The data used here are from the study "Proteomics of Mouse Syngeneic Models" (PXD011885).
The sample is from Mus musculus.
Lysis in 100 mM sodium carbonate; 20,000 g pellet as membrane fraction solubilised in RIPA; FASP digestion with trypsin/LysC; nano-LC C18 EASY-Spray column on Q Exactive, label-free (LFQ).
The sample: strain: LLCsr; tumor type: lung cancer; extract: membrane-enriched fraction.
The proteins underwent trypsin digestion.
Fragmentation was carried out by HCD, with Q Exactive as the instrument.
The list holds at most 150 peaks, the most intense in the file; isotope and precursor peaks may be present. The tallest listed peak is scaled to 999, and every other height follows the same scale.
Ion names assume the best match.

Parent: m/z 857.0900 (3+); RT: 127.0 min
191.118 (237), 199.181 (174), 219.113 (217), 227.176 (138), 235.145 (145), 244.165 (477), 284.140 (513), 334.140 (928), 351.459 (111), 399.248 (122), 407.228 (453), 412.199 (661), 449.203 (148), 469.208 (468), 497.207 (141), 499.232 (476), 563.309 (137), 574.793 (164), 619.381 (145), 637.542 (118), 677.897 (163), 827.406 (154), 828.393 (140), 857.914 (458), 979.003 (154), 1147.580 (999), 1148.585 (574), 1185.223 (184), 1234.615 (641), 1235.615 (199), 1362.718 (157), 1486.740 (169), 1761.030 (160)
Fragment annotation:
  244.165 y2 +PK
  407.228 y3 +Y
  619.381 y5 +VL
  1147.580 y10
  1234.615 y11 +S
  219.113 b2 +AF
  334.140 b3 +D
  497.207 b4 +Y
  191.118 a2
  469.208 a4
  284.140 int. PW
  412.199 int. PWQ
  499.232 int. PWQS
  1148.585 y10 iso1
  1235.615 y11 iso1
Ranking:
#1 AFDYVPWQSLQSPGDC[Carbamidomethyl]VVLYPK: highly likely
Error: +4.8 ppm | Intensity explained: 70% | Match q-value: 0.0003 | From protein: Lymphocyte antigen 75 (Ly75, Q60767) | Location: 1474-1495 | Residues whose order the peaks leave open: A1-F2, V5-Q11, P13-V17, V18-L19, P21-K22